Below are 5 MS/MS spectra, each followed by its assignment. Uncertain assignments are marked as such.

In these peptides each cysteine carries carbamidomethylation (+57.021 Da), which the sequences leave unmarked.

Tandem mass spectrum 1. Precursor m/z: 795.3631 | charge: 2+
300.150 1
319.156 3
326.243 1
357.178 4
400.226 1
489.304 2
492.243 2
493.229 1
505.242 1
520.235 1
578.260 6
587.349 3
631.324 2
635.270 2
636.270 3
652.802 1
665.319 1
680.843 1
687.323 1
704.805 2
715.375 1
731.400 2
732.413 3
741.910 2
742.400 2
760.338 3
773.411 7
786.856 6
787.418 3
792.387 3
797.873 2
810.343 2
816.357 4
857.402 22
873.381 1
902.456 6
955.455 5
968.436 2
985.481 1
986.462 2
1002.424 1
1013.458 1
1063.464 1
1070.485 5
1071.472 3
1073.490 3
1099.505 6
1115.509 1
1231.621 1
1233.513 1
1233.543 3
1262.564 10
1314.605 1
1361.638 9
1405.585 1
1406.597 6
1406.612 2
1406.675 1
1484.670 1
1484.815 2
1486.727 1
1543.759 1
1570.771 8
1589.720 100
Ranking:
1. ALGDYDYK[+86.0368]CVDGK 0.40
2. other 0.60
Marked peaks: 319.156 [y(3)+] | 357.178 [b(4)+] | 400.226 [y(4)-H2O+] | 492.243 [a(5)+] | 520.235 [b(5)+] | 578.260 [y(5)+] | 635.270 [b(6)+] | 786.856 [parent-NH3++] | 792.387 [y(6)+] | 955.455 [y(7)+] | 1070.485 [y(8)+] | 1233.543 [y(9)+] | 1405.585 [y(11)+] | 1589.720 [parent+]

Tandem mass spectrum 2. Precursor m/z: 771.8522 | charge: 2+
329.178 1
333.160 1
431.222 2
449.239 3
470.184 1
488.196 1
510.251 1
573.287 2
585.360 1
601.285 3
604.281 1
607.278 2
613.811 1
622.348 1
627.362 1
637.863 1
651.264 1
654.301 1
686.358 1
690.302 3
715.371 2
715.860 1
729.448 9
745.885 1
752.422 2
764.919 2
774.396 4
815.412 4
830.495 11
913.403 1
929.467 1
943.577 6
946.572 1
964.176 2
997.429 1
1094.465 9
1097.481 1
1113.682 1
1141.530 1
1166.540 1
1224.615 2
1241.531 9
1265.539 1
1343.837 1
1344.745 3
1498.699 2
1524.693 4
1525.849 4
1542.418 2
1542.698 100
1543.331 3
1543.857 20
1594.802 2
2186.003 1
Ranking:
1. K[+86.0368]SFPCFDEPAMK 0.40
2. other 0.60
Marked peaks: 431.222 [b(3)-H2O+] | 449.239 [b(3)+] | 690.302 [y(6)+] | 997.429 [y(8)+] | 1094.465 [y(9)+] | 1097.481 [b(8)+] | 1241.531 [y(10)+] | 1265.539 [b(10)+] | 1542.698 [parent+]

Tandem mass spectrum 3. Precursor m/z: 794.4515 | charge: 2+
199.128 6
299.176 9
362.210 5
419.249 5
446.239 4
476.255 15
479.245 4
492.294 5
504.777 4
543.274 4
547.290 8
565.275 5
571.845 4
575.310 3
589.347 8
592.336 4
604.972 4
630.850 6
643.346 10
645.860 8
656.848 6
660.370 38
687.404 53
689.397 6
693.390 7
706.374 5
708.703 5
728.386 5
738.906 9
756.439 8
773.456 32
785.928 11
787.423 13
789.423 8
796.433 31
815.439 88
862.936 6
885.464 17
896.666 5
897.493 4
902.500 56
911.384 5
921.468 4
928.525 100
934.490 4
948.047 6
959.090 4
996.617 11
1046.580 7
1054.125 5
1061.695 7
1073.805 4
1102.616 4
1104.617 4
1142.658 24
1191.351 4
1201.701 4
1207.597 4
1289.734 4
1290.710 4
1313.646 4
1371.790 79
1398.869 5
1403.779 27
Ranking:
1. IANFK[+86.0368]IEPPGLFR 0.90
Mods: hydroxyisobutyrylation on K5; Chemical formula: C76H118N18O19; Explained intensity: 56%; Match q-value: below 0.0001; Species: Mus musculus
Marked peaks: 299.176 [b(3)+] | 362.210 [int. FK[+86.0368]] | 446.239 [b(4)+] | 476.255 [int. NFK[+86.0368]] | 492.294 [y(4)+] | 547.290 [int. ANFK[+86.0368]] | 589.347 [y(5)+] | 643.346 [b(5)-NH3+] | 660.370 [b(5)+] | 693.390 [y(11)-H2O++] | 756.439 [b(6)-NH3+] | 773.456 [b(6)+] | 785.928 [parent-NH3++] | 815.439 [y(7)+] | 885.464 [b(7)-NH3+] | 902.500 [b(7)+] | 928.525 [y(8)+] | 1142.658 [y(9)+] | 1289.734 [y(10)+] | 1403.779 [y(11)+]

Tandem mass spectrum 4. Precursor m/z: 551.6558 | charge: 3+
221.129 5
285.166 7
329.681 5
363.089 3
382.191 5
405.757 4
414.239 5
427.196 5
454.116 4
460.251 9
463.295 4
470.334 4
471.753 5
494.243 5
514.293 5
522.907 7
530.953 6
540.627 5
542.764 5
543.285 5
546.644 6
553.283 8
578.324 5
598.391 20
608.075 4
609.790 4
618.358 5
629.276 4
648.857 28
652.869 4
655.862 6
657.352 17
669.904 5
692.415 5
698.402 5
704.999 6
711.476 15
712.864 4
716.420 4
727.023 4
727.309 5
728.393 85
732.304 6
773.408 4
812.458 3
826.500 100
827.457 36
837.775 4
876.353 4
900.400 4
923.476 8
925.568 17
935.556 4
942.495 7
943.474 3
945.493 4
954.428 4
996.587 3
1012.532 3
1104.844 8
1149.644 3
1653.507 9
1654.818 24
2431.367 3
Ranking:
1. KADQK[+86.0368]AVDLQILPK 0.85
2. other 0.15
Mods: hydroxyisobutyrylation on K5; Chemical formula: C74H129N19O23; Explained intensity: 57%; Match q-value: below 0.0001; Species: Mus musculus
Marked peaks: 414.239 [b(7)++] | 463.295 [y(8)++] | 470.334 [y(4)+] | 471.753 [b(8)++] | 598.391 [y(5)+] | 648.857 [b(11)++] | 657.352 [b(5)+] | 669.904 [y(11)++] | 711.476 [y(6)+] | 728.393 [b(6)+] | 826.500 [y(7)+] | 827.457 [b(7)+] | 925.568 [y(8)+] | 942.495 [b(8)+]

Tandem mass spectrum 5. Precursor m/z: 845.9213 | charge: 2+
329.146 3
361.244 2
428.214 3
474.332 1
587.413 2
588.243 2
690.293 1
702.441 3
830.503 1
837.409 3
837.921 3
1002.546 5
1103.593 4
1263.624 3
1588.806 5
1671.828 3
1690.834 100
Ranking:
1. VNDVCTN[+0.9840]GQDLIK[+86.0368]K 0.40
2. other 0.60
Marked peaks: 329.146 [b(3)+] | 361.244 [y(2)+] | 428.214 [b(4)+] | 474.332 [y(3)+] | 587.413 [y(4)+] | 588.243 [b(5)+] | 702.441 [y(5)+] | 830.503 [y(6)+] | 837.409 [parent-NH3++] | 1002.546 [y(8)+] | 1103.593 [y(9)+] | 1263.624 [y(10)+] | 1690.834 [parent+]

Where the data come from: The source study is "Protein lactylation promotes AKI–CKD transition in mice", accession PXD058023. organism=Mus musculus. For digestion, trypsin was used. For these measurements the instrument was timsTOF Pro. Fragment m/z values are singly charged equivalents where a charge could be assigned, and as recorded otherwise.